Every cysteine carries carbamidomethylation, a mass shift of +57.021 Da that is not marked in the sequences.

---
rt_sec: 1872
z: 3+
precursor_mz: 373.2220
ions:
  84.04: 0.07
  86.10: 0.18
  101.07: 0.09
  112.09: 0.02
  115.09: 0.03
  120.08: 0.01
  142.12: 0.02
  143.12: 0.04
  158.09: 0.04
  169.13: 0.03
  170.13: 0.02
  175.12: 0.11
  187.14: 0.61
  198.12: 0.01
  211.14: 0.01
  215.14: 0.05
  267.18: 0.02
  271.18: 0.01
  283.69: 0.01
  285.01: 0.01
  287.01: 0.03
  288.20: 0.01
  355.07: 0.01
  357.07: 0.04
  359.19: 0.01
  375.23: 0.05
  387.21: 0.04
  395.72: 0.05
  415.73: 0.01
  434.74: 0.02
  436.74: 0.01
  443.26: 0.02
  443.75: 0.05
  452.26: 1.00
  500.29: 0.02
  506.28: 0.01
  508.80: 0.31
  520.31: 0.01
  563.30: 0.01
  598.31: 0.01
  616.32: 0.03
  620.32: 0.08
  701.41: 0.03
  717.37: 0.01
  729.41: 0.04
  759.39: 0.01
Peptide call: TLLR(+14.02)GGMSLR (near certain)
Theoretical neutral mass: 1116.6437 Da; Error: +0.4 ppm; Matched intensity: 80%; Bonds covered: 9 of 9; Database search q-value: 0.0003; Protein match: Chromatin target of PRMT1 protein (CHTOP, Q9Y3Y2); Observed mass: 1116.644 Da; Stretches of unproven order: none
Labelled peaks:
m/z 452.26: y8^2
m/z 187.14: a2
m/z 508.80: y9^2
m/z 86.10: immonium L/I
m/z 175.12: y1
m/z 620.32: y6
m/z 443.75: y8-NH3^2
m/z 395.72: y7^2
m/z 215.14: b2
m/z 375.23: y3
m/z 387.21: y7-NH3^2
m/z 158.09: y1-NH3
m/z 500.29: y9-NH3^2
m/z 443.26: y8-H2O^2
m/z 112.09: immonium R-NH3
m/z 288.20: y2
m/z 271.18: y2-NH3
m/z 506.28: y4
m/z 563.30: y5
m/z 415.73: b8^2

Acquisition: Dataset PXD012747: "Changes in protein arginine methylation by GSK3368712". Sample from Homo sapiens. Protein cleavage by trypsin. Precursors were fragmented using HCD.